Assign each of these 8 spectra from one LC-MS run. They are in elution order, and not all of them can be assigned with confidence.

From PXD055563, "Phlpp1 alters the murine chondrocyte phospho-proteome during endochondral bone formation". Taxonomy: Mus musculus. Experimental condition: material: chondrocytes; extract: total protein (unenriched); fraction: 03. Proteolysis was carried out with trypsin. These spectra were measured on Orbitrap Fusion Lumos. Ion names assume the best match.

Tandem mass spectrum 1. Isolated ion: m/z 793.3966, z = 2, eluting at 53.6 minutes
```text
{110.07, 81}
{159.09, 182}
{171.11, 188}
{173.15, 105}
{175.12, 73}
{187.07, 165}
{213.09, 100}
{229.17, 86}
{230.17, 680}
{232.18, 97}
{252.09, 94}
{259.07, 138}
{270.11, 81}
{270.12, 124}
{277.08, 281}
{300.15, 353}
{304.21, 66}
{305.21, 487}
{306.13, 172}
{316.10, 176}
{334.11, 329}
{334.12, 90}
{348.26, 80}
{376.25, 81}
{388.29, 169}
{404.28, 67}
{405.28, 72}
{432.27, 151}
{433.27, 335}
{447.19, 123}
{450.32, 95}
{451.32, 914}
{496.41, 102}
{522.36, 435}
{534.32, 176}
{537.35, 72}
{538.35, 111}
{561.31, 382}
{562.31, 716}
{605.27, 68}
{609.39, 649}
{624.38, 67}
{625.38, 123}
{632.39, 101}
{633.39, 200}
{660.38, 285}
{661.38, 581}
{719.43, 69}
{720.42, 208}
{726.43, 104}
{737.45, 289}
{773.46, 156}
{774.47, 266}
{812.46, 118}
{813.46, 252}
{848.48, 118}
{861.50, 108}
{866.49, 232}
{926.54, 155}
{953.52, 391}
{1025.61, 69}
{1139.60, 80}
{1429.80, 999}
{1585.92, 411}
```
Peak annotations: 451.32 [y1], 609.39 [y3], 305.21 [tag ion], 522.36 [y2], 953.52 [y6], 300.15 [b3], 334.11 [int GEM(ox)], 737.45 [y4], 866.49 [y5], 720.42 [y4-NH3], 171.11 [b2], 159.09 [immonium W], 316.10 [int GEM(ox)-H2O], 447.19 [b4], 848.48 [y5-H2O], 1139.60 [y7], 719.43 [y4-H2O]
Proposed sequence: LGEM(ox)WSEQSAK(tmtpro)
ID confidence: confident, 99%
Formula: C62[13C]7H109N15[15N]2O23S
Theoretical neutral mass: 1584.7778 Da
Explained intensity: 36%
Bond coverage: 9 of 10

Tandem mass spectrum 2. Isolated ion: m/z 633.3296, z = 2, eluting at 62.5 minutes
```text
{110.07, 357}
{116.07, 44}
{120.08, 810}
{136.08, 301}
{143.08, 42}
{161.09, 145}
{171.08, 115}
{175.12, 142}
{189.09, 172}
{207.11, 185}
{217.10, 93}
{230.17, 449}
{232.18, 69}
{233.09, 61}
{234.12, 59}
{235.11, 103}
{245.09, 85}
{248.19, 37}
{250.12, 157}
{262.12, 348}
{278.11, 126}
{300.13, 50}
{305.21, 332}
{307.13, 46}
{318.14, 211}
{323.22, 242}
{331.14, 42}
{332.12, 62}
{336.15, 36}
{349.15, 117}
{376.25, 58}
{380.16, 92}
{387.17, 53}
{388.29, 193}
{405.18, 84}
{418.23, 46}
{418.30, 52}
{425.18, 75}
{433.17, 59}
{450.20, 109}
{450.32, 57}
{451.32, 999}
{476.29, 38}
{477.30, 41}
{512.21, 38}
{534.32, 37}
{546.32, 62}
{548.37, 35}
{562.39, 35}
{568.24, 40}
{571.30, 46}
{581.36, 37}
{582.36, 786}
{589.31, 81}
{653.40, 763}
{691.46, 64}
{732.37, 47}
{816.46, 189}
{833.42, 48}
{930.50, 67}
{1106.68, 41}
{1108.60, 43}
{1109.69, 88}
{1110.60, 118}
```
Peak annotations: 451.32 [y1], 120.08 [immonium F], 582.36 [y2], 653.40 [y3], 262.12 [int FN], 305.21 [tag ion], 136.08 [immonium Y], 318.14 [b3-H2O], 816.46 [y4], 207.11 [int SF-CO], 189.09 [b2], 250.12 [int NY-CO], 161.09 [a2], 278.11 [int NY], 349.15 [int SFN], 171.08 [b2-H2O], 450.20 [b4], 235.11 [int SF], 217.10 [int SF-H2O], 425.18 [int FNY], 930.50 [y5], 234.12 [int FN-CO], 433.17 [b4-NH3], 331.14 [int SFN-H2O], 512.21 [int SFNY], 336.15 [b3]
Proposed sequence: TSFNYAMK(tmtpro)
ID confidence: confident, 99%
Formula: C51[13C]7H89N11[15N]2O16S
Theoretical neutral mass: 1264.6446 Da
Explained intensity: 67%
Bond coverage: 6 of 7

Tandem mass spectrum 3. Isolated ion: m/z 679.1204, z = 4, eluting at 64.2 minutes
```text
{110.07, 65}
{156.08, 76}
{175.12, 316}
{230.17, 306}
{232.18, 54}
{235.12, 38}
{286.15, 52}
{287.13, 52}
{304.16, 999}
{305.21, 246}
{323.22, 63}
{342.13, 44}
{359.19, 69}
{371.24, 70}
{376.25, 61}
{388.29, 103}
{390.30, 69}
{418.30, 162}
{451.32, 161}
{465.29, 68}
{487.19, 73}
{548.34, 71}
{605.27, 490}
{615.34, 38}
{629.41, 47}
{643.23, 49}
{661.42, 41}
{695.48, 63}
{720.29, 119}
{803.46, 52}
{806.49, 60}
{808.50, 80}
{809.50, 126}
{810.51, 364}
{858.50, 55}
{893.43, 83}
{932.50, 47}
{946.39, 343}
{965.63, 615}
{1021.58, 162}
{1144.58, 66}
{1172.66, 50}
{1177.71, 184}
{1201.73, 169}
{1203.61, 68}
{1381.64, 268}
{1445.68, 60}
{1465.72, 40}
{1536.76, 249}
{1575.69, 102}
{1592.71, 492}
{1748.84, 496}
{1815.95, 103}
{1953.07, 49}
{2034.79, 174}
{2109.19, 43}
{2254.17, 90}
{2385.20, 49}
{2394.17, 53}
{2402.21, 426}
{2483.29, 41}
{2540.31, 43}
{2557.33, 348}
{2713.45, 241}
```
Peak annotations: no assignments
Proposed sequence: no confident match

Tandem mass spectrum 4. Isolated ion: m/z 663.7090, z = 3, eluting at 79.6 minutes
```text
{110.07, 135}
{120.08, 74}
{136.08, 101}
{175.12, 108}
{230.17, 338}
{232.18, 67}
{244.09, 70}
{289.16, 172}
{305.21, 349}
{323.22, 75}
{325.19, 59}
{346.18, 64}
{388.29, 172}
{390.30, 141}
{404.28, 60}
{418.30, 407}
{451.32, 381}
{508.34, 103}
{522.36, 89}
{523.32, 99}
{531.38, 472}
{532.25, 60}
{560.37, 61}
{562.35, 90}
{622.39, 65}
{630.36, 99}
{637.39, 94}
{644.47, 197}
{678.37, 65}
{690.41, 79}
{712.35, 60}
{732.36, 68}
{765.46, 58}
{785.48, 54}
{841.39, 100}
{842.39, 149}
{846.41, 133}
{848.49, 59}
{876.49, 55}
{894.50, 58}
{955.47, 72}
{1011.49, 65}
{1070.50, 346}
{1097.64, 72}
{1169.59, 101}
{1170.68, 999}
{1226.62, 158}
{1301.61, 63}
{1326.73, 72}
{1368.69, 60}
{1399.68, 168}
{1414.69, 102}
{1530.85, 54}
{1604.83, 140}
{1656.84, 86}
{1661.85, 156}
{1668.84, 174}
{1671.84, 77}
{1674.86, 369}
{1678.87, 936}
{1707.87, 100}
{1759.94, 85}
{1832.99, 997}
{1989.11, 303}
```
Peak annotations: 531.38 [b2], 418.30 [b1], 451.32 [y1], 305.21 [tag ion], 1989.11 [precursor], 1226.62 [b8], 390.30 [a1], 522.36 [y2], 1368.69 [b10]
Proposed sequence: (tmtpro)-LLATEQEDAAVAK(tmtpro), carrying a sodium ion in place of a proton (+21.982 Da) at an undetermined site
ID confidence: fairly confident, 90%

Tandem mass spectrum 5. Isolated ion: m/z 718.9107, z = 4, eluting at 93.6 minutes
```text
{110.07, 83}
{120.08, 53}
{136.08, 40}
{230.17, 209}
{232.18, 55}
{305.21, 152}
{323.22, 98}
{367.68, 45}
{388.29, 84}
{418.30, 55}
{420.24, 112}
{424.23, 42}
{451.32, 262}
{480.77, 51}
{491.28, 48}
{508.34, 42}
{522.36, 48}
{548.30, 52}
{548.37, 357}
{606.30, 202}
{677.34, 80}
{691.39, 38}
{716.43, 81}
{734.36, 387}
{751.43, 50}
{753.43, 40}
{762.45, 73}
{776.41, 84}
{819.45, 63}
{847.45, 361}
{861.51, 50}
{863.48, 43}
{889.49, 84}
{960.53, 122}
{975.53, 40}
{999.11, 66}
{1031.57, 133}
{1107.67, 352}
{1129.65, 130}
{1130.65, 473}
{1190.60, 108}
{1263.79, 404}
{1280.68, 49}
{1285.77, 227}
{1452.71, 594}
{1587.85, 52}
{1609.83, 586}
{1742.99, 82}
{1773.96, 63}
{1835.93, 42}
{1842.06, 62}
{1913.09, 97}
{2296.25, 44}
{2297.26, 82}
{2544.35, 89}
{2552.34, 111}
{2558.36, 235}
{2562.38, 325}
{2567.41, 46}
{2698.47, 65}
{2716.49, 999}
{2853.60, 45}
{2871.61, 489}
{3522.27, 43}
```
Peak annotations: 1609.83 [b13], 1263.79 [y6], 734.36 [b5], 847.45 [b6], 548.37 [y2], 451.32 [y1], 305.21 [tag ion], 1031.57 [b8], 960.53 [b7], 420.24 [b1], 1913.09 [y12], 1742.99 [y10], 716.43 [int PEGK(tmtpro)], 677.34 [b4], 819.45 [a6], 1842.06 [y11], 548.30 [b3], 751.43 [y8++], 491.28 [b2], 863.48 [y10-NH3++], 1835.93 [b15]
Proposed sequence: (tmtpro)-DAGEGLLAVQITDPEGK(tmtpro)PK(tmtpro) + a sodium ion in place of a proton (+21.982 Da) (site open)
ID confidence: fairly confident, 90%

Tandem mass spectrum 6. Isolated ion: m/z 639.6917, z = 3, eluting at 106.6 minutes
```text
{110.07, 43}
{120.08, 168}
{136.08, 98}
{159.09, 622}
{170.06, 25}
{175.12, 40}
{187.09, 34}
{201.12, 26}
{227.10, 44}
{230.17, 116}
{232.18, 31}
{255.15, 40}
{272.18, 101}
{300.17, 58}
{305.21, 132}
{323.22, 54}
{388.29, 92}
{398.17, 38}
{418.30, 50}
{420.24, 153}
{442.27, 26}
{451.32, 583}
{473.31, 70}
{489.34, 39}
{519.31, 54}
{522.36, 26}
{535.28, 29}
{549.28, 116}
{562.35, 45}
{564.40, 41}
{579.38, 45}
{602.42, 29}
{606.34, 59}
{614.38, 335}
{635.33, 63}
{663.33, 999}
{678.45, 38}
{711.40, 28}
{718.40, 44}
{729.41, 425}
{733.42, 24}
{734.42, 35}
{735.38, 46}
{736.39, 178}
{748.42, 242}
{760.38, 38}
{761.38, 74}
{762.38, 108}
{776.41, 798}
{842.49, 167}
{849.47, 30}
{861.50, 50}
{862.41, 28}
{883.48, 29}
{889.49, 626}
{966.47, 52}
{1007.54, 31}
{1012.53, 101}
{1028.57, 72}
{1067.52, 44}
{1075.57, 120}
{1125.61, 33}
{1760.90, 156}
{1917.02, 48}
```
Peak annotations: 663.33 [b3], 776.41 [b4], 889.49 [b5], 159.09 [immonium W], 451.32 [y1], 729.41 [y3], 614.38 [y2], 748.42 [a4], 842.49 [y4], 420.24 [b1], 305.21 [tag ion], 1075.57 [b6], 549.28 [b2], 272.18 [int LW-CO], 136.08 [immonium Y], 1028.57 [y5], 635.33 [a3], 300.17 [int LW], 861.50 [a5], 711.40 [y3-H2O]
Proposed sequence: (tmtpro)-DENILWLDYK(tmtpro)
ID confidence: confident, 99%
Formula: C77[13C]14H139N15[15N]4O25
Theoretical neutral mass: 1916.0541 Da
Explained intensity: 71%
Bond coverage: 9 of 9
Specificity: one end was not made by the enzyme

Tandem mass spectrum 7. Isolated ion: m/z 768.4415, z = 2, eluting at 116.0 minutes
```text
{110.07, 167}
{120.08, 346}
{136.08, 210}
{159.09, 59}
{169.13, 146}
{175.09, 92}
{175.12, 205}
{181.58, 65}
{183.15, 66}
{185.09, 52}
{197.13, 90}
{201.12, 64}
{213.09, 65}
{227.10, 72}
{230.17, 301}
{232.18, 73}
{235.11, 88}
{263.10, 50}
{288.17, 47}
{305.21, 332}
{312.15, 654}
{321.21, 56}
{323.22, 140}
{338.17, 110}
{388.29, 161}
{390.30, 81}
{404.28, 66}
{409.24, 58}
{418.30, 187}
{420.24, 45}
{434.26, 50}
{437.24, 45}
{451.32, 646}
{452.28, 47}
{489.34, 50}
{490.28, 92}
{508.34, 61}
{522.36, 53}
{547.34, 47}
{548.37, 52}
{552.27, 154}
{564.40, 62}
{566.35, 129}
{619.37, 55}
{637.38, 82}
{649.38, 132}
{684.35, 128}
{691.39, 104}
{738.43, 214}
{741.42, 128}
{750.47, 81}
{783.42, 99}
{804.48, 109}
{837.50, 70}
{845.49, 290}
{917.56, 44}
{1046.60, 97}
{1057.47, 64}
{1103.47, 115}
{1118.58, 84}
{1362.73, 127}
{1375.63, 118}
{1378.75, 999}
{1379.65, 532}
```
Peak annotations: 305.21 [tag ion], 845.49 [y6], 175.12 [y1], 418.30 [b1], 804.48 [b5], 691.39 [b4], 1046.60 [b7], 490.28 [y3], 1118.58 [y9], 390.30 [a1], 159.09 [immonium W], 548.37 [a3], 489.34 [b2], 917.56 [b6]
Proposed sequence: (tmtpro)-LASDLLEW(ox)IR
ID confidence: leaning, 75%

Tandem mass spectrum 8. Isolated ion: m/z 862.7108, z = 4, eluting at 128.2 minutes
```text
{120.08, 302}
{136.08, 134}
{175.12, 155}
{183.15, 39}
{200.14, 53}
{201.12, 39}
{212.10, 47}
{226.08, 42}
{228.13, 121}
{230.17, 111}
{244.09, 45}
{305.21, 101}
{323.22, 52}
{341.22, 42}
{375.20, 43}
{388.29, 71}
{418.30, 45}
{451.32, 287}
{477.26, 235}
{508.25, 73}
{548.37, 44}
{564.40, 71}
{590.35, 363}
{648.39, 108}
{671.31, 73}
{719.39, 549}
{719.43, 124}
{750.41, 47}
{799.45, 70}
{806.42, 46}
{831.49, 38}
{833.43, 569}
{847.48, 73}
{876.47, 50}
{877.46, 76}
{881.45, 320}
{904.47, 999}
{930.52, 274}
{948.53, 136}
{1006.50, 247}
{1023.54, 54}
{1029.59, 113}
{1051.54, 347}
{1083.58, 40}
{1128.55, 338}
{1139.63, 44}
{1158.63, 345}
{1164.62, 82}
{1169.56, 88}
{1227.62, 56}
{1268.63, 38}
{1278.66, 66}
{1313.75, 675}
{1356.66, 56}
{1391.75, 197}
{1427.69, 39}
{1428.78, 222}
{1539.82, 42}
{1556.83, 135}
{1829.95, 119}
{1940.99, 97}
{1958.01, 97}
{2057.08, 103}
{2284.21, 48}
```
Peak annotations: 904.47 [b6], 1313.75 [y8], 833.43 [b5], 719.39 [b4], 590.35 [b3], 1051.54 [b7], 881.45 [y7], 120.08 [immonium F], 477.26 [b2], 1428.78 [y9], 1391.75 [b10], 175.12 [y1], 1556.83 [y10], 136.08 [immonium Y], 228.13 [int LN], 1829.95 [y12], 2057.08 [y14], 305.21 [tag ion], 1940.99 [y13-NH3], 1958.01 [y13], 1164.62 [b8], 671.31 [y5], 508.25 [y4], 1278.66 [b9], 1023.54 [a7], 200.14 [int LN-CO], 876.47 [a6], 2284.21 [y16], 244.09 [int EN], 375.20 [int FLN], 341.22 [int LNL], 1539.82 [y10-NH3], 226.08 [int EN-H2O]
Proposed sequence: (tmtpro)-GDLENAFLNLVQC(cam)IQN(deam)K(tmtpro)PLYFADR
ID confidence: confident, 99%
Formula: C143[13C]14H245N35[15N]4O45S
Theoretical neutral mass: 3446.8154 Da
Explained intensity: 67%
Bond coverage: 18 of 23